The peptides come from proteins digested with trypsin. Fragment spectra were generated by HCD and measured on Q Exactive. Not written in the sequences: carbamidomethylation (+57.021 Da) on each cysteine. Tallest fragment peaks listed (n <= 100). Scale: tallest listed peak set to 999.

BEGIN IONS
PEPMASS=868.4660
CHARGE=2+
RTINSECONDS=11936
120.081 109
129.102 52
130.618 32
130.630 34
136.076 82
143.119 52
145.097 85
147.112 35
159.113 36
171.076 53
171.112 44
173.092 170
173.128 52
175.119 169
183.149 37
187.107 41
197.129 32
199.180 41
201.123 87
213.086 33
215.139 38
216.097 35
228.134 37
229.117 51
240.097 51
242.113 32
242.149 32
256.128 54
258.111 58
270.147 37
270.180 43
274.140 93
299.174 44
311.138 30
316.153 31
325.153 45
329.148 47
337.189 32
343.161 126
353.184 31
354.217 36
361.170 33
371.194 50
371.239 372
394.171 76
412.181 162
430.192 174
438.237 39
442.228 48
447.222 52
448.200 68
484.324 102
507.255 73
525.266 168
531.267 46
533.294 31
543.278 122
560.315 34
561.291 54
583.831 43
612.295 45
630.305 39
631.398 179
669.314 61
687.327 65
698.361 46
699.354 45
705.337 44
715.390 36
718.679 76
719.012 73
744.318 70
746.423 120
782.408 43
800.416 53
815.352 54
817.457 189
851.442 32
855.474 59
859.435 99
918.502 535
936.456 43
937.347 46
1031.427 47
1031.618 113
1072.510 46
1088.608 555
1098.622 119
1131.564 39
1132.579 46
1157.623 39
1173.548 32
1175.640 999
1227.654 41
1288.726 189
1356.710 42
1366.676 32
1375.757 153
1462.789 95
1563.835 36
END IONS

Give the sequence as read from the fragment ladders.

Neutral mass 1734.917 Da (precursor m/z 868.4660, 2+).

Start at 19.018 (water plus a proton) and follow the y series from the C-terminus:
y1 175.119: +156.101 = R
y3 371.239: +196.120 = perhaps P + V (order unknown)
y4 484.324: +113.085 = L/I
y5 631.398: +147.074 = F
y6 746.423: +115.025 = D
y7 817.457: +71.034 = A
y8 918.502: +101.045 = T
y10 1088.608: +170.106 = perhaps A + V, or G + L/I (order unknown)
y11 1175.640: +87.032 = S
y12 1288.726: +113.086 = L/I
y13 1375.757: +87.031 = S
y14 1462.789: +87.032 = S
y15 1563.835: +101.046 = T
From: last y ion; to: whole peptide (MH+); difference: 172.09 = perhaps A + T (order unknown)

b series, read from the N-terminus, starting from a proton (1.007):
b2 173.092: +172.085 = perhaps A + T (order unknown)
b3 274.140: +101.048 = T
b4 361.170: +87.030 = S
b5 448.200: +87.030 = S
b6 561.291: +113.091 = L/I
b8 705.337: +144.046 = perhaps G + S (order unknown)

b 705.337 plus y 1088.608 differs from the neutral mass plus two protons by 57.01 = G
b 705.337 plus y 918.502 differs from the neutral mass plus two protons by 113.09 = L/I

So far the sequence reads <gap 172.085>TSSLSGLTADFL<gap 196.120>R, with masses in place of the unread parts. Each L may be isoleucine.

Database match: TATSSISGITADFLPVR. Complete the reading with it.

- TA: calculated 172.085, observed 172.085
- PV: calculated 196.121, observed 196.120
The whole peptide comes to 1734.915 Da, against 1734.917 measured.

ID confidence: near certain
Labelled peaks:
m/z 1175.640: y11
m/z 1088.608: y10
m/z 918.502: y8
m/z 371.239: y3
m/z 817.457: y7
m/z 1288.726: y12
m/z 631.398: y5
m/z 430.192: b5-H2O
m/z 173.092: b2
m/z 175.119: y1
m/z 1375.757: y13
m/z 343.161: b4-H2O
m/z 543.278: b6-H2O
m/z 746.423: y6
m/z 120.081: immonium F
m/z 484.324: y4
m/z 1462.789: y14
m/z 274.140: b3
m/z 201.123: internal SI
m/z 145.097: a2
m/z 448.200: b5
m/z 687.327: b8-H2O
m/z 256.128: b3-H2O
m/z 561.291: b6
m/z 800.416: b9-H2O
m/z 143.119: internal GI-CO
m/z 173.128: internal SI-CO
m/z 447.222: internal ADFL
m/z 171.112: internal GI
m/z 705.337: b8
m/z 630.305: b7-H2O
m/z 1157.623: y11-H2O
m/z 215.139: internal IT
m/z 354.217: y3-NH3
m/z 1563.835: y15
m/z 361.170: b4
m/z 197.129: internal PV
m/z 533.294: a6